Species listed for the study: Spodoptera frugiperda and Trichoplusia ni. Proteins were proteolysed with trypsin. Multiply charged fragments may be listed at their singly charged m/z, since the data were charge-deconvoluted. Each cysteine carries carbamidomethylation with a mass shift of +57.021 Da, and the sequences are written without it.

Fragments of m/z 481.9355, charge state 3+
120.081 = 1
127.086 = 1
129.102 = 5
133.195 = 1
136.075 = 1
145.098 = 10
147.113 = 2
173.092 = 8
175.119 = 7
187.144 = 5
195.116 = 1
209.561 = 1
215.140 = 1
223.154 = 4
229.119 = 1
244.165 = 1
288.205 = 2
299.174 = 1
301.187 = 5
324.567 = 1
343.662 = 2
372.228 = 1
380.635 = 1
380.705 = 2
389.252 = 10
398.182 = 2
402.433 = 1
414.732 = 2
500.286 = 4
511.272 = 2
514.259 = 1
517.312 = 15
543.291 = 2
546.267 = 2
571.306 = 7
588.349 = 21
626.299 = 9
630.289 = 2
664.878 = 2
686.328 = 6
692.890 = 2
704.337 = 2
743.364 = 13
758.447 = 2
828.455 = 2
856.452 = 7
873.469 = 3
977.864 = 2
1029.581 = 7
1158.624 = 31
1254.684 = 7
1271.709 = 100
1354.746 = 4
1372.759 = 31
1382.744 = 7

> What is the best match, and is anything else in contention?
  ATIERDGIAQTLR: 0.99

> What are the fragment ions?
m/z 175.12: y1
m/z 288.21: y2
m/z 389.25: y3
m/z 517.31: y4
m/z 588.35: y5
m/z 758.45: y7
m/z 873.47: y8
m/z 1029.58: y9
m/z 1158.62: y10
m/z 1271.71: y11
m/z 1372.76: y12
m/z 173.09: b2
m/z 743.36: b7
m/z 856.45: b8
m/z 372.23: y3-NH3
m/z 500.29: y4-NH3
m/z 571.31: y10-NH3++
m/z 1254.68: y11-NH3
m/z 1354.75: y12-H2O
m/z 145.10: a2
m/z 828.46: a8
m/z 187.14: internal TI-CO
m/z 215.14: internal TI
m/z 514.26: internal IERD

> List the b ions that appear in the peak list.
b2, b7 and b8.

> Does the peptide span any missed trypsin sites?
1, C-terminal to R5.

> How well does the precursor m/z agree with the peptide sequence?
The theoretical m/z is 481.9353, which gives an error of +0.4 ppm.